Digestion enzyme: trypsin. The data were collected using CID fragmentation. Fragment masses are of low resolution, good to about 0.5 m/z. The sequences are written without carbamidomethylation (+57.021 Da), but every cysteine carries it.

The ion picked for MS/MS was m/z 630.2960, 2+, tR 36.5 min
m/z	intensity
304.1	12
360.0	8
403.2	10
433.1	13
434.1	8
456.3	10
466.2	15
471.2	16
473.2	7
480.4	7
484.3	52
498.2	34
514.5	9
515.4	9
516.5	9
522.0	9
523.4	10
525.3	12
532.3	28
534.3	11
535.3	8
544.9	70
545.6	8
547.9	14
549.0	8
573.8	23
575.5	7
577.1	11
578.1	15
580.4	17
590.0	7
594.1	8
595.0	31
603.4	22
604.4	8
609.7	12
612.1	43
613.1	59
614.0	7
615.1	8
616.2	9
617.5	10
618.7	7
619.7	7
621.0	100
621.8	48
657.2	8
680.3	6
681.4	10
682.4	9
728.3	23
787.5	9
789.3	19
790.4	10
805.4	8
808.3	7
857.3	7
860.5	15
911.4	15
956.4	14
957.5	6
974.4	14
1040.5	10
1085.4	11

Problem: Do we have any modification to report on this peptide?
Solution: Yes. To report: acetylation on the N-terminus.

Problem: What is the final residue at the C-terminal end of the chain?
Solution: R = arginine.

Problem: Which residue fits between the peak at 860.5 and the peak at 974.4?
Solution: The spacing of 113.9 matches asparagine (N), whose residue mass is 114.0.

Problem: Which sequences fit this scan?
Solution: [+42.0106]-ATANADAAEVER
ID confidence: 99%

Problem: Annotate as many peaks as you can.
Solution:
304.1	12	y(2)
360.0	8	unknown
403.2	10	y(3)
433.1	13	unknown
434.1	8	unknown
456.3	10	unknown
466.2	15	unknown
471.2	16	b(5)
473.2	7	unknown
480.4	7	unknown
484.3	52	unknown
498.2	34	unknown
514.5	9	unknown
515.4	9	unknown
516.5	9	unknown
522.0	9	unknown
523.4	10	y(10)(2+)
525.3	12	unknown
532.3	28	y(4)
534.3	11	unknown
535.3	8	unknown
544.9	70	unknown
545.6	8	unknown
547.9	14	unknown
549.0	8	unknown
573.8	23	y(11)(2+)
575.5	7	unknown
577.1	11	unknown
578.1	15	unknown
580.4	17	unknown
590.0	7	unknown
594.1	8	unknown
595.0	31	unknown
603.4	22	y(5)
604.4	8	y(5)+i
609.7	12	unknown
612.1	43	unknown
613.1	59	unknown
614.0	7	unknown
615.1	8	unknown
616.2	9	unknown
617.5	10	unknown
618.7	7	unknown
619.7	7	unknown
621.0	100	parent-H2O(2+)
621.8	48	unknown
657.2	8	b(7)
680.3	6	unknown
681.4	10	unknown
682.4	9	unknown
728.3	23	b(8)
787.5	9	unknown
789.3	19	y(7)
790.4	10	y(7)+i
805.4	8	unknown
808.3	7	unknown
857.3	7	b(9)
860.5	15	y(8)
911.4	15	unknown
956.4	14	b(10)
957.5	6	unknown
974.4	14	y(9)
1040.5	10	unknown
1085.4	11	b(11)

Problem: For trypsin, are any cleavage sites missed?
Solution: No, none.

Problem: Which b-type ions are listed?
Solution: b5, b7, b8, b9, b10 and b11.